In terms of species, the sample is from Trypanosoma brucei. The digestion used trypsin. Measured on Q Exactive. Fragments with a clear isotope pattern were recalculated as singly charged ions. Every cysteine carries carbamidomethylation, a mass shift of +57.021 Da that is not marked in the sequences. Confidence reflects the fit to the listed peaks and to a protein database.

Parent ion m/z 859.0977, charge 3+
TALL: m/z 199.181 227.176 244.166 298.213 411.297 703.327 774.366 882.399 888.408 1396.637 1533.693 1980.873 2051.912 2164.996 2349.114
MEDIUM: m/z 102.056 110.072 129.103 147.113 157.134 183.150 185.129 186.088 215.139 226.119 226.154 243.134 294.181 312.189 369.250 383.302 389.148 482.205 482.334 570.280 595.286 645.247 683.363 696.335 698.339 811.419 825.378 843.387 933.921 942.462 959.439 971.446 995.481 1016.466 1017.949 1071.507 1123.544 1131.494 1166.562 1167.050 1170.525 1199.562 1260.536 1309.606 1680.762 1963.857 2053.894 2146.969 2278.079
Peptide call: LIALLANGEFHSGEQLGETLGM[Dioxidation]SR
Confidence: 85%
Competing matches: other (prob. 15%)
PTMs: dioxidation on M22
Share of listed intensity explained: 65%
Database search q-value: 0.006
Protein: Bifunctional ligase/repressor BirA (birA, P06709)
Protein's organism: Escherichia coli
Ions assigned: imm. E 102.06; imm. H 110.07; int IA-CO 157.13; int IA 185.13; int AN 186.09; a2 199.18; int TL 215.14; b2 227.18; b3 298.21; int ALLA 369.25; a4 383.30; b4 411.30; y4 482.21; y5 595.29; y6 696.34; y7 825.38; y8 882.40; y17++ 933.92; y9 995.48; y19-NH3++ 1017.95; y10 1123.54; y12 1309.61; y13 1396.64; y14 1533.69; y15 1680.76; y18-NH3 1963.86; y18 1980.87; y19 2051.91; y20-H2O 2146.97; y20 2165.00; y21 2278.08; y22 2349.11